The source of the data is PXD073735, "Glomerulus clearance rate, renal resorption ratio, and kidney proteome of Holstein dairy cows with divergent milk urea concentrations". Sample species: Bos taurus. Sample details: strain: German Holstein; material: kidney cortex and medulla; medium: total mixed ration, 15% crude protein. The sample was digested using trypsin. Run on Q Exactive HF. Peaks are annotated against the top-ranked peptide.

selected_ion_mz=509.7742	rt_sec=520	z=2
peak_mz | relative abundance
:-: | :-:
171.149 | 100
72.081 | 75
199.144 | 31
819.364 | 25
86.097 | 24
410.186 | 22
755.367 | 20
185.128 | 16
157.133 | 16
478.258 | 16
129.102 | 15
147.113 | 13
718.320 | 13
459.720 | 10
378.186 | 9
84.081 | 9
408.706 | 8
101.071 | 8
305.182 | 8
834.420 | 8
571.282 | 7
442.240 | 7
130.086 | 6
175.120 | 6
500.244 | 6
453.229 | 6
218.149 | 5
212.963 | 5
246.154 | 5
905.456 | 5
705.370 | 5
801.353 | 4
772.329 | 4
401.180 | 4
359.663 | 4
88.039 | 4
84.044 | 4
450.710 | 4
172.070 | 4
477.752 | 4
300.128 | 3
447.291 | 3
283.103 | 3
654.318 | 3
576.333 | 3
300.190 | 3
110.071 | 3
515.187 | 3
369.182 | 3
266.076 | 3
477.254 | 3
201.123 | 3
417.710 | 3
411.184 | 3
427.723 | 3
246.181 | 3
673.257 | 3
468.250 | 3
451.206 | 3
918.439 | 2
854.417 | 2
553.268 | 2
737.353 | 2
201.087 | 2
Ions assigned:
mz,ion
147.113,y1
218.149,y2
447.291,y4
576.333,y5
705.370,y6
834.420,y7
417.710,y7++
905.456,y8
453.229,y8++
185.128,b2
129.102,y1-H2O
130.086,y1-NH3
201.123,y2-NH3
408.706,y7-H2O++
854.417,b8-H2O
427.723,b8-H2O++
157.133,a2
84.044,E-H2O immonium
84.081,K-NH3 immonium
86.097,L/I immonium
Best candidate: LAEEETKAK, firm
Modified residues: none
Theoretical neutral mass: 1017.5342 Da
Error: -0.4 ppm
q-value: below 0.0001
Source protein: Peptidyl-prolyl cis-trans isomerase FKBP4 (FKBP4, Q9TRY0)
Species: Bos taurus
Measured neutral mass: 1017.534 Da